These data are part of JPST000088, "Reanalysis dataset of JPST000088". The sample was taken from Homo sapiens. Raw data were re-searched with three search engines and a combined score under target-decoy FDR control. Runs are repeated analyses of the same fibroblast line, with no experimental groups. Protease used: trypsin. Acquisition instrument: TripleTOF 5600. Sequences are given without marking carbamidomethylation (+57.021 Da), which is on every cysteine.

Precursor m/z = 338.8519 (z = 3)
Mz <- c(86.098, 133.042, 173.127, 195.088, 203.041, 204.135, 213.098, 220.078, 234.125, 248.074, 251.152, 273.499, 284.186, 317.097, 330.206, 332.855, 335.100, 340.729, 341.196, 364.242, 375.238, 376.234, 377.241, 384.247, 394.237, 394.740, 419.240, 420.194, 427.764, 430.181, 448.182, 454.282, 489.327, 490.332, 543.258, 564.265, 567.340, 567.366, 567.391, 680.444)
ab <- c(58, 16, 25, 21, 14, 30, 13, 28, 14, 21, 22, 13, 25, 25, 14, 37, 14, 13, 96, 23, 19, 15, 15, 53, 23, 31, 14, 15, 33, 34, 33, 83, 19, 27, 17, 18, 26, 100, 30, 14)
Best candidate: CSSILLHGK
Confidence: very strong
Runners-up: none
Modified residues: only the fixed ones; Monoisotopic mass: 1013.5328 Da; Matched intensity: 72%; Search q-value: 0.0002; Protein match: Sodium/potassium-transporting ATPase subunit alpha-1 (ATP1A1, P05023); Precursor neutral mass: 1013.534 Da; Residues whose order the peaks leave open: G8-K9
Assignments: 86.098 [Imm-L/I], 133.042 [a(1)], 195.088 [HG internal], 204.135 [y(2)], 220.078 [a(2)], 248.074 [b(2)], 251.152 [LH internal], 284.186 [y(5)++], 317.097 [b(3)-H2O], 332.855 [p-H2O+++], 335.100 [b(3)], 340.729 [y(6)++], 341.196 [y(3)], 375.238 [y(7)-H2O++], 384.247 [y(7)++], 419.240 [y(8)-NH3++], 420.194 [a(4)], 427.764 [y(8)++], 430.181 [b(4)-H2O], 448.182 [b(4)], 454.282 [y(4)], 543.258 [b(5)-H2O], 567.366 [y(5)], 680.444 [y(6)]